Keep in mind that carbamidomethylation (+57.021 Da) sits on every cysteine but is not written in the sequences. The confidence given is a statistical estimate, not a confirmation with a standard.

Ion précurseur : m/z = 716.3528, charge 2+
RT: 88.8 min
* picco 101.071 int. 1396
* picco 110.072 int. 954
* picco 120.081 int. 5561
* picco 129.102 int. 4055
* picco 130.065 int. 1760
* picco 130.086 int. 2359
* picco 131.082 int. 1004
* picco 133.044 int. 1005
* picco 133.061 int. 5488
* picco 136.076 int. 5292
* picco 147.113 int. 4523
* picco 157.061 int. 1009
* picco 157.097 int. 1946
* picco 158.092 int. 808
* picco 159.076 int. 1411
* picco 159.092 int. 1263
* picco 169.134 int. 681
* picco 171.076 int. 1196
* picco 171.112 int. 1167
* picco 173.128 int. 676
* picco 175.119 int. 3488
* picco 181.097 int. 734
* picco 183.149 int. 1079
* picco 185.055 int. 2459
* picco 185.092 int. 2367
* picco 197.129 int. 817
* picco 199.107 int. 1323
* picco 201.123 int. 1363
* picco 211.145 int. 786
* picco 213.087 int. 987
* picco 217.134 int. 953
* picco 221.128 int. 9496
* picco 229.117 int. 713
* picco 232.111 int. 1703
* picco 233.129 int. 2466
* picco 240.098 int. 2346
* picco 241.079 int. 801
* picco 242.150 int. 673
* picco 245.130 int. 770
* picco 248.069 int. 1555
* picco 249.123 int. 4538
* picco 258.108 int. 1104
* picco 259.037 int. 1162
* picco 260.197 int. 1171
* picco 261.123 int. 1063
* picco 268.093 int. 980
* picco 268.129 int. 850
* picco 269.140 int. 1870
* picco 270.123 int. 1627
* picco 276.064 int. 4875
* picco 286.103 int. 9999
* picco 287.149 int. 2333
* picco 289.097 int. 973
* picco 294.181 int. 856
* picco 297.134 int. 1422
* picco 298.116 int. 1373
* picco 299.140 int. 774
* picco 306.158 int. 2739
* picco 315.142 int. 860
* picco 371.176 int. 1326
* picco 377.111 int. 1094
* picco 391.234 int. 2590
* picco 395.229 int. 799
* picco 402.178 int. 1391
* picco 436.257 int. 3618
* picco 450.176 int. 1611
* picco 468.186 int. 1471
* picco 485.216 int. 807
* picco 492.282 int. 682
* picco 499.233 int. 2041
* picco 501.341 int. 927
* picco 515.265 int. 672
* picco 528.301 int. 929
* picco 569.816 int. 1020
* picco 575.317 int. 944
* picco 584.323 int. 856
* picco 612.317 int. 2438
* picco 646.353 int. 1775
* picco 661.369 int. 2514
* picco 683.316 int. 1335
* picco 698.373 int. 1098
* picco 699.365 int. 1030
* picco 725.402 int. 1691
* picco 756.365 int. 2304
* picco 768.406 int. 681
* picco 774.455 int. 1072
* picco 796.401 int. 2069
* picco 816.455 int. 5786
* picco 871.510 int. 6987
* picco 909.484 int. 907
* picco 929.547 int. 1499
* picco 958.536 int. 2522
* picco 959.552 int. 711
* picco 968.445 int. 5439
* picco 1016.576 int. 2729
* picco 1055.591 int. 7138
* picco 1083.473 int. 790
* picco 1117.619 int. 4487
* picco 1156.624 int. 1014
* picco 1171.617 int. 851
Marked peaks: {"y1": 147.113, "y2": 260.197, "y4": 501.341, "y5": 661.369, "y6": 774.455, "y7": 871.510, "y7²⁺": 436.257, "y8": 958.536, "y9": 1055.591, "y9²⁺": 528.301, "b2": 276.064, "b3": 377.111, "y1-H2O": 129.102, "y1-NH3": 130.086, "y10-H2O²⁺": 569.816, "a2": 248.069, "PLC internal": 371.176, "PSPL internal": 395.229, "LCQ internal": 402.178, "PLCQ internal": 499.233, "LCQL internal": 515.265, "PLCQL internal": 612.317, "PSPLCQ internal": 683.316, "PLCQLI internal": 725.402, "imm(Q)": 101.071, "imm(C(cam))": 133.044}
Call: DCTPSPLCQLIK
Certainty: confident
Modified residues: only the fixed ones | Formula: C60H102N16O20S2 | Cleavages seen: 9 of 11 | Order not fixed by the main ion series: D1-C2, Q9-L10

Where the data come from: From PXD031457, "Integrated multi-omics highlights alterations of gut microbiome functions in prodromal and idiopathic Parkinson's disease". Sample conditions: organism: human gut metagenome; material: feces. Digest: trypsin. Measurements were performed with Q Exactive HF as the instrument.